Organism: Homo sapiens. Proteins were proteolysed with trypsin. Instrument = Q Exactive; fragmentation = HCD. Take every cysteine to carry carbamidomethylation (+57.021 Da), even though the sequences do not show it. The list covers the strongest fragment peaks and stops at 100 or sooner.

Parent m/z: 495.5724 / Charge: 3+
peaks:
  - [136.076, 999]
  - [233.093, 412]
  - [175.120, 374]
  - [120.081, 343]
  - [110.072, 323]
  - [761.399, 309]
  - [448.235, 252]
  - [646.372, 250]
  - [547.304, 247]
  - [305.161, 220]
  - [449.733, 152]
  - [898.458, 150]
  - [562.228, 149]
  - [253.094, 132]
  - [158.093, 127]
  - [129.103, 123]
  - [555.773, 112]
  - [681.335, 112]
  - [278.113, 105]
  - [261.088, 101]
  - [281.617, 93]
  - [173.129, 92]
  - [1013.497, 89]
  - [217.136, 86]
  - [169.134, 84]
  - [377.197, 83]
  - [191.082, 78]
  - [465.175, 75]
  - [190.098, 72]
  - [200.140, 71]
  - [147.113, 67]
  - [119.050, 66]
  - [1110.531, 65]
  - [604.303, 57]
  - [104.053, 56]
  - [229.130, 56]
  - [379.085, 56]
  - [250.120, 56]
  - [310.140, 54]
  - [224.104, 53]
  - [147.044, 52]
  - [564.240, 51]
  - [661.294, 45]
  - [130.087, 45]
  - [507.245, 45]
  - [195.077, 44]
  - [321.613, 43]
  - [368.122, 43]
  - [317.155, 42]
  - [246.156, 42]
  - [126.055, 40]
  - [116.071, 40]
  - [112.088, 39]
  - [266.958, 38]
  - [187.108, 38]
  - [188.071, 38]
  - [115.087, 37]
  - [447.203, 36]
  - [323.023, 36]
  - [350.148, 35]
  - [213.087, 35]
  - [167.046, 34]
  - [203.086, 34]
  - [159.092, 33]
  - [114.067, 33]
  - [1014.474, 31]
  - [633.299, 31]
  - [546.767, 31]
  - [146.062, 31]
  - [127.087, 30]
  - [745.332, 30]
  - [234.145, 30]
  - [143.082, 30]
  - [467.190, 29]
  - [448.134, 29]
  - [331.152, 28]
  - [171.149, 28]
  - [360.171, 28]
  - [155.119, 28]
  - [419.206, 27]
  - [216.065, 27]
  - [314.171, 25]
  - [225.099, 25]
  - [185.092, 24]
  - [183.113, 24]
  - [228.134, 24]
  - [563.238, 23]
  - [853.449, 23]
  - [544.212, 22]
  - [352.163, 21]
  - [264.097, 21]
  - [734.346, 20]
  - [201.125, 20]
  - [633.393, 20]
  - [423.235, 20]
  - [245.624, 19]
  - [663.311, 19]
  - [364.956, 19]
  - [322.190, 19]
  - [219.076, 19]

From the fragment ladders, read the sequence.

The precursor, m/z 495.5724 with charge state 3+, has neutral mass 1483.695 Da.

We read the y series from the C-terminus, starting from water plus a proton (19.018):
y1 175.120: +156.102 = R
y2 246.156: +71.036 = A
y3 377.197: +131.041 = M
y4 448.235: +71.038 = A
y5 547.304: +99.069 = V
y6 646.372: +99.068 = V
y7 761.399: +115.027 = D
y8 898.458: +137.059 = H
y10 1110.531: +212.073 = a gap that may be D + P (this step gives no order)
Gap from the last y ion to MH+: 374.17 = an unread stretch

Combined: {374.17}{212.073}HDVVAMAR. These steps give only the mass of each gap.

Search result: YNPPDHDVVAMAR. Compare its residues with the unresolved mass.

The gap of 374.17 is YNP, calculated 374.159.
The gap of 212.073 is PD, calculated 212.080.
The peptide's calculated mass is 1483.688 Da.

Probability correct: 99%
Fragment matches: 104.05: M immonium, 110.07: H immonium, 112.09: R-17 immonium, 136.08: Y immonium, 158.09: y1-17, 175.12: y1, 185.09: internal PD-28, 203.09: internal AM, 213.09: internal PD, 225.10: internal DH-28, 229.13: y2-17, 246.16: y2, 250.12: a2, 253.09: internal DH, 261.09: b2-17, 278.11: b2, 310.14: internal PPD, 314.17: internal DVV, 350.15: internal PDH, 352.16: internal HDV, 360.17: y3-17, 368.12: internal DHD, 377.20: y3, 447.20: internal PPDH, 448.24: y4, 449.73: y8(2+), 465.18: internal PDHD, 467.19: internal DHDV, 507.25: y9(2+), 546.77: y10-18(2+), 547.30: y5, 555.77: y10(2+), 562.23: internal PPDHD, 564.24: internal PDHDV, 604.30: y11(2+), 646.37: y6, 661.29: internal PPDHDV, 663.31: internal PDHDVV, 761.40: y7, 898.46: y8, 1110.53: y10